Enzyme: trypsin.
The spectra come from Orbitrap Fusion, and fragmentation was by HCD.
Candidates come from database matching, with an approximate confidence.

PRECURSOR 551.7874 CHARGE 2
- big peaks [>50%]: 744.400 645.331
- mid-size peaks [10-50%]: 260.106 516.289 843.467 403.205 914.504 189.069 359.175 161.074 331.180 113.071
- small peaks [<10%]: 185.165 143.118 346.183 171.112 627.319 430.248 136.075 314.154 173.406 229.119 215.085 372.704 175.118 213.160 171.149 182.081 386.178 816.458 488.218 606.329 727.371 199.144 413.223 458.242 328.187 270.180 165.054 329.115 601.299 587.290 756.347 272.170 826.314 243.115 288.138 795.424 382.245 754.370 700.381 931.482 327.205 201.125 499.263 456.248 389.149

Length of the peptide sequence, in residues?
The peptide has 11 residues.

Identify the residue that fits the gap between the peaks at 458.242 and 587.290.
The step is 129.048; glutamate (E) has residue mass 129.043 and matches it.

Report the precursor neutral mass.
1101.560 Da. Working: subtract the proton mass 1.00728 from the m/z, then multiply by 2.

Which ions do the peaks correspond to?
175.118 -> y1+ +R, 346.183 -> y3+ +GN, 403.205 -> y4+ +G, 516.289 -> y5+ +L, 645.331 -> y6+ +E, 744.400 -> y7+ +V, 372.704 -> y7++, 843.467 -> y8+ +V, 914.504 -> y9+ +A, 189.069 -> b2+ +GM, 260.106 -> b3+ +A, 359.175 -> b4+ +V, 458.242 -> b5+ +V, 587.290 -> b6+ +E, 386.178 -> y4-NH3+, 499.263 -> y5-NH3+, 627.319 -> y6-H2O+, 727.371 -> y7-NH3+, 161.074 -> a2+, 331.180 -> a4+, 430.248 -> a5+, 143.118 -> internal AV-CO, 171.112 -> internal AV, 171.149 -> internal VV-CO, 199.144 -> internal VV, 201.125 -> internal VE-CO, 229.119 -> internal VE, 270.180 -> internal AVV, 328.187 -> internal VVE

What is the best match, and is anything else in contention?
GMAVVELGGNR (confidence 99%)